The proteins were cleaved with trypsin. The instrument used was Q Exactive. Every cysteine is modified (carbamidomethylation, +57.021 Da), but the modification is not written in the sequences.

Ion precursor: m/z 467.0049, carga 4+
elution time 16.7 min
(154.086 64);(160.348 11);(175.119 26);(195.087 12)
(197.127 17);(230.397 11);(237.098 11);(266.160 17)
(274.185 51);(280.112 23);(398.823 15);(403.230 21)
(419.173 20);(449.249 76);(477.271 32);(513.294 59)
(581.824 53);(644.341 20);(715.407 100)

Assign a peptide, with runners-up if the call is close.
1. KCFPAVHKPRPSGEVR (high)

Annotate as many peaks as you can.
715.407 -> y13^2; 449.249 -> y8^2; 513.294 -> y9^2; 581.824 -> y10^2; 274.185 -> y2; 477.271 -> y13^3; 175.119 -> y1; 403.230 -> y3; 419.173 -> b3-NH3; 644.341 -> y6; 266.160 -> HK internal

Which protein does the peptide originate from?
ferroxidase (cp, A0A1S3KL83), residues 400 to 415.